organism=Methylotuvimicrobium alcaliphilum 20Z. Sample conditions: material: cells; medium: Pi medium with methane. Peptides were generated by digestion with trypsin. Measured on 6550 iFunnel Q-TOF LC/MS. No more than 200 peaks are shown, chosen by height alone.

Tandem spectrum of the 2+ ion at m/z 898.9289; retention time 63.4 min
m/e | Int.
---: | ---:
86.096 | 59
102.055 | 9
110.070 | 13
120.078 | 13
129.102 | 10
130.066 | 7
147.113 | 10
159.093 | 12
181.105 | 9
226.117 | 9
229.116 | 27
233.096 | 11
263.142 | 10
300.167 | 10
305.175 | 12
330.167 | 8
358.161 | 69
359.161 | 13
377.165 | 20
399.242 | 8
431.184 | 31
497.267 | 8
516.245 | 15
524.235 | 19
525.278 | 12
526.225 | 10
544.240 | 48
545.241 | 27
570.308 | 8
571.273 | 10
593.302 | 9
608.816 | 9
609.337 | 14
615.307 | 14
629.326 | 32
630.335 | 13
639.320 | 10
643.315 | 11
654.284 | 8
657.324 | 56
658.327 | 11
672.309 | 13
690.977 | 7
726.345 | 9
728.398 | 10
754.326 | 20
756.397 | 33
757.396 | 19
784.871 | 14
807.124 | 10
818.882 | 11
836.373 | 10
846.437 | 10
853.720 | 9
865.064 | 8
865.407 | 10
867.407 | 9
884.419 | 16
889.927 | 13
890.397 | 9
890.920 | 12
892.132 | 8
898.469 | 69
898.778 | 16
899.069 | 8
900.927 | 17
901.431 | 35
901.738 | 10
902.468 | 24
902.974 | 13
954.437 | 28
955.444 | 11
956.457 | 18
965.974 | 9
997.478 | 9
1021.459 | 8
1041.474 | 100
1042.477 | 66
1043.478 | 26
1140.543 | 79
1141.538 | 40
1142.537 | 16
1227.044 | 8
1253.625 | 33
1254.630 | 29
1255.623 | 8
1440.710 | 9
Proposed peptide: IDEWLVSSLTEFDDK (prob. 0.99)
Mods: none; Molecular formula: C81H121N17O29; Calculated mass: 1795.8516 Da; Precursor error: -4.7 ppm; Explained intensity: 63%; Backbone bonds with an ion: 11 of 14; Taxon: Methylotuvimicrobium alcaliphilum; Neutral mass: 1795.843 Da; Residues whose order the peaks leave open: I1-D2, T10-E11
Identified fragments: imm. L/I 86.10, imm. E 102.06, imm. F 120.08, y1-H2O+ 129.10, y1+ 147.11, imm. W 159.09, b2+ 229.12, a3+ 330.17, b3+ 358.16, b3+ isotope 359.16, y3+ 377.17, int WLV 399.24, a4+ 516.25, y4+ 524.24, b4-H2O+ 526.23, b4+ 544.24, b4+ isotope 545.24, a5+ 629.33, b5-H2O+ 639.32, b5+ 657.32, b5+ isotope 658.33, a6+ 728.40, y6+ 754.33, b6+ 756.40, b6+ isotope 757.40, y13++ 784.87, y7+ 867.41, prec-H2O++ 889.93, y8+ 954.44, y8+ isotope 955.44, y9+ 1041.47, y9+ isotope 1042.48, y9+ 2nd isotope 1043.48, y10+ 1140.54, y10+ isotope 1141.54, y10+ 2nd isotope 1142.54, y11+ 1253.63, y11+ isotope 1254.63, y11+ 2nd isotope 1255.62